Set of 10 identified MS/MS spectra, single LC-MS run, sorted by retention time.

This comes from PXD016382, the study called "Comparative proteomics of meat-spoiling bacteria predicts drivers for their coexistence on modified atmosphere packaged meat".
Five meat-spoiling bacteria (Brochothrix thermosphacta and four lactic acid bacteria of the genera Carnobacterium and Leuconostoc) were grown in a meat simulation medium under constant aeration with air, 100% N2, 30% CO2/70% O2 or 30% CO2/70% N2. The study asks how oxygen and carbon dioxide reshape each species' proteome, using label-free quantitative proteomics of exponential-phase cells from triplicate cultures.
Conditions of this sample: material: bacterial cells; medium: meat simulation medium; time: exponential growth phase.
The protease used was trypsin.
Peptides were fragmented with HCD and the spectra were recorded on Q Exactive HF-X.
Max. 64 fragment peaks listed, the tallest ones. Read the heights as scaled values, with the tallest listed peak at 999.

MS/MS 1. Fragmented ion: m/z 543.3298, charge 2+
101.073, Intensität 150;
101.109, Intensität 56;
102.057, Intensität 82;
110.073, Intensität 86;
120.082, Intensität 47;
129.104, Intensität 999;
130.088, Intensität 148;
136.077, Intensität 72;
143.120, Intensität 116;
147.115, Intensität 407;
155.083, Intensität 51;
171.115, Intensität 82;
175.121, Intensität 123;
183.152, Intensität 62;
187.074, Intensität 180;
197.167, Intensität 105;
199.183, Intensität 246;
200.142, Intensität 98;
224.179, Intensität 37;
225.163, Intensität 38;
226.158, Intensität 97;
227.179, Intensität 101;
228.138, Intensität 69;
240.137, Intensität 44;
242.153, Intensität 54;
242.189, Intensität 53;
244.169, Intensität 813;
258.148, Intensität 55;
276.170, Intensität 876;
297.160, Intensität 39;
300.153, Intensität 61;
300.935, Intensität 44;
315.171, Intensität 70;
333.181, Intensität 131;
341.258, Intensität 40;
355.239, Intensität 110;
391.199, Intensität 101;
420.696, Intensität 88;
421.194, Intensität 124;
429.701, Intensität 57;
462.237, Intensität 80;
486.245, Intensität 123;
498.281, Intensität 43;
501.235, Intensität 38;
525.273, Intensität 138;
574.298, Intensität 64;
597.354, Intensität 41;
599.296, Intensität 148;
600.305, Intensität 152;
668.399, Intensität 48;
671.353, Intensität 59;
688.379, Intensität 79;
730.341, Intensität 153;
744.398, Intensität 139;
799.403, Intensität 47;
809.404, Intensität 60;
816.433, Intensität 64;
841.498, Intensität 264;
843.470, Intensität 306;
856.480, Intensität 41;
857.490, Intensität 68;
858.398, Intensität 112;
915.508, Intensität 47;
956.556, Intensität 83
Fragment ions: {"147.115": "y1 +K", "244.169": "y2 +P", "574.298": "y5 +TND", "744.398": "y7 +GL", "843.470": "y8 +V", "956.556": "y9 +I", "242.189": "b2 +KI", "341.258": "b3 +V", "841.498": "b8", "129.104": "y1-H2O", "130.088": "y1-NH3", "226.158": "y2-H2O", "224.179": "b2-H2O", "225.163": "b2-NH3", "101.109": "a1"}
Plausible peptides:
- KIVGLTNDPK at M+1 (prob. 0.99)
Bonds covered: 6 of 9

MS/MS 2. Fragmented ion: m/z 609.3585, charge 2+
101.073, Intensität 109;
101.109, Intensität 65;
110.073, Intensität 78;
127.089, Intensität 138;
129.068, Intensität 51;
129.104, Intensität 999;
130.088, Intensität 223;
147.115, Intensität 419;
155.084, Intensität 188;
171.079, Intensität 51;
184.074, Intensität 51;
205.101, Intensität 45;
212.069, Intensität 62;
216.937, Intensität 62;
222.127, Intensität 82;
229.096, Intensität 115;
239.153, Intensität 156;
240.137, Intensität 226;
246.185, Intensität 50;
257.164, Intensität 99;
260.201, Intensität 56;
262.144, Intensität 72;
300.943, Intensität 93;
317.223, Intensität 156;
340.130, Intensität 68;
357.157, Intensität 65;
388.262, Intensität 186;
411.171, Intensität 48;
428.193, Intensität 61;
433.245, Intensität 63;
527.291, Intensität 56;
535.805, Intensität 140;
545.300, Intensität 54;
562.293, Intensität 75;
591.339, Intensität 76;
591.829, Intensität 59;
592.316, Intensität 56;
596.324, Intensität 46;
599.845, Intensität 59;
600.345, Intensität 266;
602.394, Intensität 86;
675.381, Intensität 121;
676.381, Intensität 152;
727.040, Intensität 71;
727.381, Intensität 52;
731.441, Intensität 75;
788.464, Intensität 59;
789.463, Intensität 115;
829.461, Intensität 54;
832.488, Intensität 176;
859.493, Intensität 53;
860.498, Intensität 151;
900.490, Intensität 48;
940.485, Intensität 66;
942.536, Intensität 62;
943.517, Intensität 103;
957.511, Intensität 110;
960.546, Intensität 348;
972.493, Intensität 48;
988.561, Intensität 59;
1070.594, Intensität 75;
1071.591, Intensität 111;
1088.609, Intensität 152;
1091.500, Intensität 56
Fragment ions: {"147.115": "y1 +K", "260.201": "y2 +I", "317.223": "y3 +G", "388.262": "y4 +A", "602.394": "y6 +TI", "731.441": "y7 +E", "832.488": "y8 +T", "960.546": "y9 +Q", "1088.609": "y10 +Q", "257.164": "b2 +KQ", "829.461": "b7", "900.490": "b8 +A", "957.511": "b9 +G", "1070.594": "b10 +I", "535.805": "b10++", "129.104": "y1-H2O", "130.088": "y1-NH3", "942.536": "y9-H2O", "943.517": "y9-NH3", "1071.591": "y10-NH3", "239.153": "b2-H2O", "240.137": "b2-NH3", "940.485": "b9-NH3", "527.291": "b10-NH3++", "101.109": "a1", "599.845": "parent-H2O++", "600.345": "parent-NH3++", "129.068": "internal AG", "101.073": "Q immonium"}
Plausible peptides:
- KQQTETIAGIK at M+1 (prob. 0.99)
Bonds covered: 9 of 10
Protein's organism: Carnobacterium divergens

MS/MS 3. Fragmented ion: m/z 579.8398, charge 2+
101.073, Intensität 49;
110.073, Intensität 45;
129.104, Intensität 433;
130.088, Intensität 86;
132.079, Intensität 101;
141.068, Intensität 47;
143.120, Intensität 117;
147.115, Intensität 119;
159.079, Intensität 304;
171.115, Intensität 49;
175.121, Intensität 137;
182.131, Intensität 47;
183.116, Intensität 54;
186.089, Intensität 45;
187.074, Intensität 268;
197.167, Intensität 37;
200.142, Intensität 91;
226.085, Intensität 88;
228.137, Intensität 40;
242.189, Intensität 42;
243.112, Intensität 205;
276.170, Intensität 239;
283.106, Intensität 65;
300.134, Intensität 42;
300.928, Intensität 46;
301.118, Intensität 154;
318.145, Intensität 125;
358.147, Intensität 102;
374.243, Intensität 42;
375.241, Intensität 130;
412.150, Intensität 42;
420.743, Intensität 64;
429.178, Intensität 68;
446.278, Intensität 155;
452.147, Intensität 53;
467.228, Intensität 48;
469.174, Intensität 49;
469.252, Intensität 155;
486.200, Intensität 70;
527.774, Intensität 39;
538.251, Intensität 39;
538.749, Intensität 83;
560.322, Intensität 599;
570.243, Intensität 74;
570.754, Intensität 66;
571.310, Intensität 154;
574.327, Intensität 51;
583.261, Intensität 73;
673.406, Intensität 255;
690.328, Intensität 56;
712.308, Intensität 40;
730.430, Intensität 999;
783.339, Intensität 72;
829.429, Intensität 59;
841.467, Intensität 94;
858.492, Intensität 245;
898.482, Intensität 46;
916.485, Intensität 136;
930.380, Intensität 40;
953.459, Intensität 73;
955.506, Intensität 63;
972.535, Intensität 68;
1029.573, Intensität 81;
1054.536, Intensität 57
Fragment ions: {"147.115": "y1 +K", "374.243": "y3 +NL", "574.327": "y5 +AE", "916.485": "y8 +NEV", "1029.573": "y9 +L", "242.189": "b2 +KL", "898.482": "b8", "129.104": "y1-H2O", "130.088": "y1-NH3"}
Plausible peptides:
- KLNEVAENLK at M+1 (prob. 0.85)
Bonds covered: 6 of 9
Protein's organism: Carnobacterium divergens

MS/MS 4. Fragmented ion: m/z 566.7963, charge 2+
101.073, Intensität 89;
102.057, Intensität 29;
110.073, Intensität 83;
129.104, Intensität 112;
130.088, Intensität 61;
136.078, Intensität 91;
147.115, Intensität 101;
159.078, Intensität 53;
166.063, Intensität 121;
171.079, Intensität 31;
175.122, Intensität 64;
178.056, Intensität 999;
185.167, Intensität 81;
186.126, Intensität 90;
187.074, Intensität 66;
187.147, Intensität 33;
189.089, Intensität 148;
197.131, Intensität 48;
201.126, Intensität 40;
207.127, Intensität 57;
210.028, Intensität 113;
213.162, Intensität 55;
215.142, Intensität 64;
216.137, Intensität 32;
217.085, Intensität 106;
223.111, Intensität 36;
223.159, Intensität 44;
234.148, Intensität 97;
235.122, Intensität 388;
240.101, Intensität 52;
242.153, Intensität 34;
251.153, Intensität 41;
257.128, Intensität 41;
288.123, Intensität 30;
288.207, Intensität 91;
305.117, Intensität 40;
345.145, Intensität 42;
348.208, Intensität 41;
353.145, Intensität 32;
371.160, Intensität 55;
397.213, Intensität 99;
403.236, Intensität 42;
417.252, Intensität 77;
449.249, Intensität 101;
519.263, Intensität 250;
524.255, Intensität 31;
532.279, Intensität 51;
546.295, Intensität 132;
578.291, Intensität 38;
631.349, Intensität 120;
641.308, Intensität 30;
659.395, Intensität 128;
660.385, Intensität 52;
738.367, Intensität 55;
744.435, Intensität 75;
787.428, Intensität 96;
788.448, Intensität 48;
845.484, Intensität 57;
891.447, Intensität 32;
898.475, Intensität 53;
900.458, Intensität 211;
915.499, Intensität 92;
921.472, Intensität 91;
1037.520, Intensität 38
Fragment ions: {"175.122": "y1 +R", "288.207": "y2 +L", "417.252": "y3 +E", "546.295": "y4 +E", "915.499": "y7 +QQL", "217.085": "b2 +SE", "345.145": "b3 +Q", "898.475": "y7-NH3", "449.249": "y7-H2O++", "189.089": "a2", "101.073": "Q immonium", "102.057": "E immonium"}
Plausible peptides:
- SEQQLEELR at M+1 (prob. 0.99)
Bonds covered: 6 of 8
Protein's organism: Carnobacterium divergens

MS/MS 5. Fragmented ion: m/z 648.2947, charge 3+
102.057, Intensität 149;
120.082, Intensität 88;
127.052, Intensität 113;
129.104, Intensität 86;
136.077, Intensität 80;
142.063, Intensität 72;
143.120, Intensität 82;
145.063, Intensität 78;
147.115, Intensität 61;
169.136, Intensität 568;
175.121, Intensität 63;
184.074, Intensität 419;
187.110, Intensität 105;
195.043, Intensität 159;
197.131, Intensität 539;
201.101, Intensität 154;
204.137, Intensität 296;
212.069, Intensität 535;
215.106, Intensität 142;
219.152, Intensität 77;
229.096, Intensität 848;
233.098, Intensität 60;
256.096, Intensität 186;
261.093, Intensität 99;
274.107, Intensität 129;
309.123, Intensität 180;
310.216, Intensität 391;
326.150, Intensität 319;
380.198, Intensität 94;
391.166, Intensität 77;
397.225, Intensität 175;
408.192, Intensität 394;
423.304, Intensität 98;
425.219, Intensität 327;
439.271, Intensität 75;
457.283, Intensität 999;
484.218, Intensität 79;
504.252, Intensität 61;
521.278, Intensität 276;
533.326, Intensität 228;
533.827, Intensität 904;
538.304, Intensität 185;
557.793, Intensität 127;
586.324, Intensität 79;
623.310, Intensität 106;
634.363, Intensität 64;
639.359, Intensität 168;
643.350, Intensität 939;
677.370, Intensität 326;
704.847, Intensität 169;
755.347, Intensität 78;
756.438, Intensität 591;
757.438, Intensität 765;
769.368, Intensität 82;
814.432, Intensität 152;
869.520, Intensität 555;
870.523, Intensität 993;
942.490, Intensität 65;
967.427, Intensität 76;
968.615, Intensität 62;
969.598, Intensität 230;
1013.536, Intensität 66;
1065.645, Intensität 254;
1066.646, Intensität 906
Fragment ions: {"175.121": "y1 +R", "677.370": "y5", "814.432": "y6 +H", "942.490": "y7 +Q", "1013.536": "y8 +A", "557.793": "y9++ +T", "623.310": "y10++ +M", "704.847": "y11++ +Y", "769.368": "y12++ +E", "145.063": "b2 +GS", "274.107": "b3 +E", "127.052": "b2-H2O", "256.096": "b3-H2O", "102.057": "E immonium", "136.077": "Y immonium"}
Plausible peptides:
- GSEMEYMTAQHPLYER at M+1 (prob. 0.90)
Bonds covered: 11 of 15
Protein's organism: Carnobacterium divergens

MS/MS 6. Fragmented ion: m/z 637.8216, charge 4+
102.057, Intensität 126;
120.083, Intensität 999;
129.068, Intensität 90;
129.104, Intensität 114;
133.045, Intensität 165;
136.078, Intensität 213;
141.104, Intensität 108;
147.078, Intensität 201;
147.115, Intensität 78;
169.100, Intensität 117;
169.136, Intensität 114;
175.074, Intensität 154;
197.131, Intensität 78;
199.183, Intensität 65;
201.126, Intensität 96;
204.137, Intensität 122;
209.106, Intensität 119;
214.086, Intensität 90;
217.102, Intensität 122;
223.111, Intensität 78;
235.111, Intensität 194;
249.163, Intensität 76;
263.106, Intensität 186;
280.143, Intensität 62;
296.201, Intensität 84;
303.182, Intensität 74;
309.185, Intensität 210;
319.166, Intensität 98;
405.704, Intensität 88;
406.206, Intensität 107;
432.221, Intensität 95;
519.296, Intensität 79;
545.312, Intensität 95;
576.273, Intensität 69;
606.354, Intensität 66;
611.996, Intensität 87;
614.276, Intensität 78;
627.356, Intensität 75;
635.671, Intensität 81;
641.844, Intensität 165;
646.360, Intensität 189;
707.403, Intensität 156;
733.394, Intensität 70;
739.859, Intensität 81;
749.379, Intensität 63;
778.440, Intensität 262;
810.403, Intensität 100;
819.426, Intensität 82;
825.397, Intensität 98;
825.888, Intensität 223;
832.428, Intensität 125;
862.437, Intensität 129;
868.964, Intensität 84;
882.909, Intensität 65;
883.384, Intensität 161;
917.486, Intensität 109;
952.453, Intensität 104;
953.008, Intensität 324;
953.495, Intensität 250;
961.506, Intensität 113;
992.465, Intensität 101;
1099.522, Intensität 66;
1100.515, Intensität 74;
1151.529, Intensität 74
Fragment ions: {"303.182": "y2 +QR", "545.312": "y4 +LE", "646.360": "y5 +T", "832.428": "y7 +GE", "992.465": "y8 +C[+57.0215]", "209.106": "b2 +AH", "280.143": "b3 +A", "641.844": "b12++", "102.057": "E immonium", "120.083": "F immonium", "133.045": "C(cam) immonium"}
Plausible peptides:
- AHAIFKN[+0.9840]GMTPIIC[+57.0215]C[+57.0215]GETLEQR at M+1 (prob. 0.85)
Bonds covered: 8 of 21

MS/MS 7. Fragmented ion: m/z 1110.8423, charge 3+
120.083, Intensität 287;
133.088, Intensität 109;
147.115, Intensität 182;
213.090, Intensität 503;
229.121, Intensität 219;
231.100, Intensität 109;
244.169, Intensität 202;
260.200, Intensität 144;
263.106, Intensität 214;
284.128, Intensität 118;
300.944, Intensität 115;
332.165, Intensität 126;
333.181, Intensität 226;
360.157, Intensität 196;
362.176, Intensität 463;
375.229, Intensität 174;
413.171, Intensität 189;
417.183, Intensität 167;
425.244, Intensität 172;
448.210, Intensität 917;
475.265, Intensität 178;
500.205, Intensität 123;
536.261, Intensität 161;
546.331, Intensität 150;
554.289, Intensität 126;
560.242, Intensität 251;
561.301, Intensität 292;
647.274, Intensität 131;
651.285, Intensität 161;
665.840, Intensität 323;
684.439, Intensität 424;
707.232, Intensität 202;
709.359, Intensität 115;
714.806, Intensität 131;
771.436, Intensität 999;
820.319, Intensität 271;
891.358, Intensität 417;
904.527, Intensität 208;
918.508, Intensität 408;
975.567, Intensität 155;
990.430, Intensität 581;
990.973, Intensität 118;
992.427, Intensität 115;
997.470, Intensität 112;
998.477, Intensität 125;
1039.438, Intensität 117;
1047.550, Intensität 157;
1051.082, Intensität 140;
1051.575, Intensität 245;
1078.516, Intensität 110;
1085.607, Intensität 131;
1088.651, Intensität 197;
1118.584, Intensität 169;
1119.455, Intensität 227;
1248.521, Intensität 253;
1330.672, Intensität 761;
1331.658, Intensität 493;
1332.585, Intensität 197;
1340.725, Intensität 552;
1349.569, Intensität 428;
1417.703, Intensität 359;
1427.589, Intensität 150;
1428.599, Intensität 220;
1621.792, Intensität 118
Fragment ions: {"147.115": "y1 +K", "333.181": "y3 +GE", "448.210": "y4 +N[+0.9840]", "561.301": "y5 +I", "771.436": "y7 +PI", "918.508": "y8 +F", "1047.550": "y9 +E", "1118.584": "y10 +A", "1330.672": "y12 +PD", "665.840": "y12++", "1417.703": "y13 +S", "709.359": "y13++", "1621.792": "y15 +GF", "990.973": "y18++ +PDF", "707.232": "b5", "820.319": "b6 +L", "891.358": "b7 +A", "990.430": "b8 +V", "560.242": "b9++ +E", "1248.521": "b10 +E", "1349.569": "b11 +T", "1428.599": "b12-H2O", "714.806": "b12-H2O++", "213.090": "internal PD", "229.121": "internal VE", "231.100": "internal ET", "263.106": "internal DF", "284.128": "internal PDA", "332.165": "internal FSP", "413.171": "internal PDAE", "417.183": "internal PDFG", "651.285": "internal PDFGFS", "120.083": "F immonium"}
Plausible peptides:
- C[+57.0215]MDHYLAVEETPDFGFSPDAEFPIIN[+0.9840]GEK at M+1 (prob. 0.90)
Bonds covered: 18 of 28

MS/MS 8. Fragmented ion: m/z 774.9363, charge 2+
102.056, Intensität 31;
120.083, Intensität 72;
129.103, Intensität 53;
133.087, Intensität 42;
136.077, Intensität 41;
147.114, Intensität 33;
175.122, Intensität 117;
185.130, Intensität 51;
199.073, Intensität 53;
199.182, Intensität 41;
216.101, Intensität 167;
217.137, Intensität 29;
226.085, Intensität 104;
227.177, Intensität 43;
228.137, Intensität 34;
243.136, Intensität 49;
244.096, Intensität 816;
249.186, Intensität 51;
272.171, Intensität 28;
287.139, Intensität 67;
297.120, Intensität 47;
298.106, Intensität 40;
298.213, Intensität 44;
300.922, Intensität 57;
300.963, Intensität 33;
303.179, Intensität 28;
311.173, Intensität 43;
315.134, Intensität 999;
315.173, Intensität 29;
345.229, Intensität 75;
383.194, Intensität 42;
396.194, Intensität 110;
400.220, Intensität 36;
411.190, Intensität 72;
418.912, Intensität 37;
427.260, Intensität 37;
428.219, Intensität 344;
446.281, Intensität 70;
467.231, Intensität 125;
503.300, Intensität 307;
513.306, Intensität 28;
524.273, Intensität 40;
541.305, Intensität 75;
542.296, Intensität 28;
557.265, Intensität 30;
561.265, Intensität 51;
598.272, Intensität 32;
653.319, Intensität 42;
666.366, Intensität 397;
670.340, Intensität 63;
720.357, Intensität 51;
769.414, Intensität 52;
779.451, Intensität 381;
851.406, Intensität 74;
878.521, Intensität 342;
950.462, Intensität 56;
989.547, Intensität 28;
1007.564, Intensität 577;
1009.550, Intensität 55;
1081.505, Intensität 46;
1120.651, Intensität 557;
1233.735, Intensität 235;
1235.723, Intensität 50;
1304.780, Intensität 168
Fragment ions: {"175.122": "y1 +R", "345.229": "y3 +GI", "446.281": "y4 +T", "503.300": "y5 +G", "666.366": "y6 +Y", "779.451": "y7 +L", "878.521": "y8 +V", "1007.564": "y9 +E", "1120.651": "y10 +L", "1233.735": "y11 +L", "1304.780": "y12 +A", "244.096": "b2 +NE", "315.134": "b3 +A", "428.219": "b4 +L", "541.305": "b5 +L", "769.414": "b7 +EV", "989.547": "y9-H2O", "226.085": "b2-H2O", "297.120": "b3-H2O", "298.106": "b3-NH3", "411.190": "b4-NH3", "524.273": "b5-NH3", "653.319": "b6-NH3", "216.101": "a2", "287.139": "a3", "513.306": "a5", "185.130": "internal AL", "199.182": "internal LL-CO", "227.177": "internal LL", "243.136": "internal LE", "427.260": "internal EALL", "102.056": "E immonium", "136.077": "Y immonium"}
Plausible peptides:
- NEALLEVLYGTGIR at M+1 (prob. 0.99)
Bonds covered: 11 of 13

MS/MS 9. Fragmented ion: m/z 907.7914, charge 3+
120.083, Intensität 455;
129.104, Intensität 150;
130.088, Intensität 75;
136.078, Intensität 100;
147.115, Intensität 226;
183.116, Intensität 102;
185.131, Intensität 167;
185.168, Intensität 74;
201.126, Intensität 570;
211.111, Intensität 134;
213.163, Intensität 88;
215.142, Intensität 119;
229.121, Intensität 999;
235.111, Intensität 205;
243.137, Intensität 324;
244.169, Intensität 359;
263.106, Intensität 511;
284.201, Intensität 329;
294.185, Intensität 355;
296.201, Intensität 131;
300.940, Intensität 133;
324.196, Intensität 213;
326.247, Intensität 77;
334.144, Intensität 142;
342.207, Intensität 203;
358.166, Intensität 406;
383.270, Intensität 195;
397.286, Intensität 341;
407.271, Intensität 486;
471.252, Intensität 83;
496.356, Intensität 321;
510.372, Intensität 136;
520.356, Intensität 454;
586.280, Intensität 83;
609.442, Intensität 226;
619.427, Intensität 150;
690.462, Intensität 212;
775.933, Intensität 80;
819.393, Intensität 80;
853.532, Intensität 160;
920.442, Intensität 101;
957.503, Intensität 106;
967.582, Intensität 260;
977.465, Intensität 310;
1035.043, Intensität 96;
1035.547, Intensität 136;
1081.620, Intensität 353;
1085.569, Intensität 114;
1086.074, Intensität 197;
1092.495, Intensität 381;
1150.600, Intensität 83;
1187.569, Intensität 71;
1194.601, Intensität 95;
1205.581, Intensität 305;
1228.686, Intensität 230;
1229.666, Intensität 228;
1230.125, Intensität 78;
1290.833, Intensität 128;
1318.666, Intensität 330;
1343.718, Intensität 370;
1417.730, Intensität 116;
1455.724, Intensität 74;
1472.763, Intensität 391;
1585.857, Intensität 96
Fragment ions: {"147.115": "y1 +K", "244.169": "y2 +P", "1035.043": "y19++", "1085.569": "y20++ +T", "263.106": "b2 +FD", "334.144": "b3 +A", "129.104": "y1-H2O", "130.088": "y1-NH3", "235.111": "a2", "120.083": "F immonium", "136.078": "Y immonium", "1035.547": "y19++ isotope", "1086.074": "y20++ isotope"}
Plausible peptides:
- FDASETGVTLAAELKDFDATVYMPK at M+2 (prob. 0.85)
Bonds covered: 6 of 24
Protein's organism: Carnobacterium divergens

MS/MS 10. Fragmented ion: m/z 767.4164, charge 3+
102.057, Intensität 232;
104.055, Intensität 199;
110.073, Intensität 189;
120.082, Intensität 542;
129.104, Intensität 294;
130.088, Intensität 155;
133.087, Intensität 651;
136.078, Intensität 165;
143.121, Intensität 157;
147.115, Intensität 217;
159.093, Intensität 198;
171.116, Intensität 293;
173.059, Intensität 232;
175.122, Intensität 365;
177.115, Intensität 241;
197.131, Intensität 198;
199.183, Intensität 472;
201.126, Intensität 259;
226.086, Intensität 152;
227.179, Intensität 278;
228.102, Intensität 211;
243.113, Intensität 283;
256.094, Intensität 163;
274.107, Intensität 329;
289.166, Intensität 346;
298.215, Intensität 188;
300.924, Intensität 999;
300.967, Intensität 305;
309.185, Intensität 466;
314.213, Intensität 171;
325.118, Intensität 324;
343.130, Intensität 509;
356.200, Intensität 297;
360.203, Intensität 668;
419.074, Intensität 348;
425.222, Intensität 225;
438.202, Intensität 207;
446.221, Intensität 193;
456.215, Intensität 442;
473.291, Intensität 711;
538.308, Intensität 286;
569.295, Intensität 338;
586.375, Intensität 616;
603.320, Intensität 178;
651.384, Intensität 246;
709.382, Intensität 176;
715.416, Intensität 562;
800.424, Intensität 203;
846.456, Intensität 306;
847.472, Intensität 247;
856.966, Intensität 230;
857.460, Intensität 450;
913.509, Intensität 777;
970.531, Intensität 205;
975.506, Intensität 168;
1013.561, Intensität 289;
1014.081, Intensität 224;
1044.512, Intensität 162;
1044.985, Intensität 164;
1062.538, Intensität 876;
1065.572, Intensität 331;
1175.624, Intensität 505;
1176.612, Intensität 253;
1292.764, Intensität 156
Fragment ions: {"175.122": "y1 +R", "289.166": "y2 +N", "360.203": "y3 +A", "473.291": "y4 +L", "586.375": "y5 +L", "715.416": "y6 +E", "846.456": "y7 +M", "975.506": "y8 +E", "1062.538": "y9 +S", "1175.624": "y10 +L", "800.424": "y14++", "856.966": "y15++ +I", "913.509": "y16++ +L", "1013.561": "y18++ +SI", "173.059": "b2 +DG", "274.107": "b3 +T", "256.094": "b3-H2O", "343.130": "b4-H2O", "456.215": "b5-H2O", "569.295": "b6-H2O", "199.183": "internal IL-CO", "201.126": "internal SI", "227.179": "internal IL", "298.215": "internal LLA", "314.213": "internal SIL", "425.222": "internal ISSH", "102.057": "E immonium", "104.055": "M immonium", "110.073": "H immonium", "857.460": "y15++ isotope"}
Plausible peptides:
- DGTSILISSHLLSEMELLANR at M+1 (prob. 0.99)
Bonds covered: 15 of 20
Protein's organism: Carnobacterium divergens